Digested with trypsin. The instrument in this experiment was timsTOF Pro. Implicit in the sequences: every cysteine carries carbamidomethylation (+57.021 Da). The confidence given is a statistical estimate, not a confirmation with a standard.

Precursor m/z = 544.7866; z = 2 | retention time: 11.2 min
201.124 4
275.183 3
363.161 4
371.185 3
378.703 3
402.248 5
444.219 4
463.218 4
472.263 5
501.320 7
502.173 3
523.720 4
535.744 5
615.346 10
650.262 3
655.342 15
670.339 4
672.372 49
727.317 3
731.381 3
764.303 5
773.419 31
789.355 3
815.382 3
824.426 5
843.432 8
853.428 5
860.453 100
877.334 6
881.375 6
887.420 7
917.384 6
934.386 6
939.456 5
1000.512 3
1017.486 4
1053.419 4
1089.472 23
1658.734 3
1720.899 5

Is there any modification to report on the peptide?
The answer is no.

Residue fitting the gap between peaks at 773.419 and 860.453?
Measured gap 87.034 versus residue mass 87.032: a match to serine (S).

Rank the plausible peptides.
EVSTGNVQVR
Confidence in the match: 0.99
Other possibilities: nothing close

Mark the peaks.
201.124 -> a2, 378.703 -> y7-17(2+), 402.248 -> y3, 615.346 -> y5, 655.342 -> y6-17, 672.372 -> y6, 773.419 -> y7, 815.382 -> b8, 843.432 -> y8-17, 860.453 -> y8

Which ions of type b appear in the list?
b8.

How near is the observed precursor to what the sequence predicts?
From the calculated m/z, 544.7884, an error of -3.2 ppm follows.